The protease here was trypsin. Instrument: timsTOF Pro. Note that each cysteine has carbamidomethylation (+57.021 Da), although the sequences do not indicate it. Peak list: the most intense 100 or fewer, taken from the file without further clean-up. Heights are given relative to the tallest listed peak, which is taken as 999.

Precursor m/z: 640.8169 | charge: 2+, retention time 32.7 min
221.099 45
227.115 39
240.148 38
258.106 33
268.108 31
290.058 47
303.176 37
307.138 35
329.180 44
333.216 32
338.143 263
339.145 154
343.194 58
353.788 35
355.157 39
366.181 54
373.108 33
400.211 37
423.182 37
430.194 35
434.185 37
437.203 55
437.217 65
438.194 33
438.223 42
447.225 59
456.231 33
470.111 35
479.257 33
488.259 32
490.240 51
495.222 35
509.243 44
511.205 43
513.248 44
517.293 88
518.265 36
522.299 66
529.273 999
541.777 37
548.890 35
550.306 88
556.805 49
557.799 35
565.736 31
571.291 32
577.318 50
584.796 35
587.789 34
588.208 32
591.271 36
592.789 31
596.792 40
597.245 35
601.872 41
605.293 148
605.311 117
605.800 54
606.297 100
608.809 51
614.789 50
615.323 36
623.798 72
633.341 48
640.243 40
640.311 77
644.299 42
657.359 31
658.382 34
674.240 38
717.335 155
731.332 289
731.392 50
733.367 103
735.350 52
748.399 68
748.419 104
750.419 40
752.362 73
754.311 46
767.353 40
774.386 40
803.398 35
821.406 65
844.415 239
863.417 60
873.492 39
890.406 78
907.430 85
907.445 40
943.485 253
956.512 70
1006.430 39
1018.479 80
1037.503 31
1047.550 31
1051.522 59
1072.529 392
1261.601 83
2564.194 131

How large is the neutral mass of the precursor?
The expression (m/z − 1.00728) × 2 evaluates to 1279.619 Da.

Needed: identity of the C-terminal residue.
R = arginine.

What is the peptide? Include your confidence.
AHEVLSDPEQR - 99%

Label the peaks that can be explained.
y(2) at 303.176 | b(3) at 338.143 | b(4) at 437.217 | a(5) at 522.299 | y(4) at 529.273 | b(5) at 550.306 | y(10)-NH3++ at 596.792 | y(10)++ at 605.293 | y(10)++ isotope at 605.800 | y(5) at 644.299 | y(6) at 731.332 | b(7) at 752.362 | y(7) at 844.415 | y(8) at 943.485 | y(9) at 1072.529

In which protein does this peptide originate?
DnaJ-related protein spj1 (spj1, O94625), residues 55 to 65.